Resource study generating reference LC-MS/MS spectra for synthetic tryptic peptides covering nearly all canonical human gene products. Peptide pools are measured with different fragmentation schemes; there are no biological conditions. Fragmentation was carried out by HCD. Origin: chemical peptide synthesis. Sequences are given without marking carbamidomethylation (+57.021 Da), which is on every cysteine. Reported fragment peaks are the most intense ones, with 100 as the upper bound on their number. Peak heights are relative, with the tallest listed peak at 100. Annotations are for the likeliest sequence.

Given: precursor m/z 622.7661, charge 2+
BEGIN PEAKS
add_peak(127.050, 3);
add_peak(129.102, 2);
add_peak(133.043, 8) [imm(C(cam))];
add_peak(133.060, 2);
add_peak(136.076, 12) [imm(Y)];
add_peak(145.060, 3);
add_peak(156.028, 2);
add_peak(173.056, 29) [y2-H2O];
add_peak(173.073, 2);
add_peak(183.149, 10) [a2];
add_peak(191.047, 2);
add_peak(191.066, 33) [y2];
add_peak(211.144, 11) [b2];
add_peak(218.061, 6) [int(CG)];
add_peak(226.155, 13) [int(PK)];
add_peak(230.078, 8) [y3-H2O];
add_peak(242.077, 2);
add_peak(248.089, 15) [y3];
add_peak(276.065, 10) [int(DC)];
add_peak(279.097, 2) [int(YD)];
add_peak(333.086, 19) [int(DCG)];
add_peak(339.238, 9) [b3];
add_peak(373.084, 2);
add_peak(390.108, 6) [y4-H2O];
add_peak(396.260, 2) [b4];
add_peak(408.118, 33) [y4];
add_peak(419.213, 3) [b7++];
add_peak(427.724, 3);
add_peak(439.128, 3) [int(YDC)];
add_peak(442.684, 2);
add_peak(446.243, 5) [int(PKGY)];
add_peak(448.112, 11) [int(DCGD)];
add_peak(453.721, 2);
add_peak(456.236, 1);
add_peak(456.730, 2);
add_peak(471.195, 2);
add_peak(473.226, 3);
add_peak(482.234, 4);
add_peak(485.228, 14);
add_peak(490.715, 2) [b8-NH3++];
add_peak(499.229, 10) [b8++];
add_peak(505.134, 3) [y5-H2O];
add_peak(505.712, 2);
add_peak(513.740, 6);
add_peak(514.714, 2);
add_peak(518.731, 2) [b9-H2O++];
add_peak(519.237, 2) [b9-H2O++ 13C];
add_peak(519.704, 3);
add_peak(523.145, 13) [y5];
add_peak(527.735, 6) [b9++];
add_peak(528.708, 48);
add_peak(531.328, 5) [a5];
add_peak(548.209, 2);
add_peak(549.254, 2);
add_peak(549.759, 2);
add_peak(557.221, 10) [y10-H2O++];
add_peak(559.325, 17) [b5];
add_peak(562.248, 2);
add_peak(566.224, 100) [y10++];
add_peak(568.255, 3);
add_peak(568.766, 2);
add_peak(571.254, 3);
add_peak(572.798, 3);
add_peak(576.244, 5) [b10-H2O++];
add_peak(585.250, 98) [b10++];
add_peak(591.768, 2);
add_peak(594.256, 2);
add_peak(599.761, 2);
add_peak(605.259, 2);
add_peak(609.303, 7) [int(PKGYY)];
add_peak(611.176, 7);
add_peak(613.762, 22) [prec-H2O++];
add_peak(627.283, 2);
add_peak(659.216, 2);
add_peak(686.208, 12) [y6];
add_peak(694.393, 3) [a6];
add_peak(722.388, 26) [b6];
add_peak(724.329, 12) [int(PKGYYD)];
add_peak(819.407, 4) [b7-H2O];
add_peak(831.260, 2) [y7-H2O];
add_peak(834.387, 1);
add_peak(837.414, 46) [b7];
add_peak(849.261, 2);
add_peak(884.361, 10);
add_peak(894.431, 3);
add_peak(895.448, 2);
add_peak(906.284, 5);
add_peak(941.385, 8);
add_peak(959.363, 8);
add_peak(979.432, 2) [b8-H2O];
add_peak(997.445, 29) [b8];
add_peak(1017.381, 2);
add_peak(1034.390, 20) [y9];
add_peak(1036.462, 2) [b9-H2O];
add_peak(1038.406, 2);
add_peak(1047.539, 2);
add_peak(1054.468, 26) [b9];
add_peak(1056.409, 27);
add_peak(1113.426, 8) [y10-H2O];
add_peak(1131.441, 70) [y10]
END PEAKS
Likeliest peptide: IPKGYYDCGDG - very strong
PTMs: only the fixed ones
Chemical formula: C54H77N13O19S
Theoretical neutral mass: 1243.5179 Da
Error: -0.2 ppm
Intensity explained: 78%
Backbone bonds with an ion: 10 of 10
Measured neutral mass: 1243.518 Da
Residues the ladder does not order: none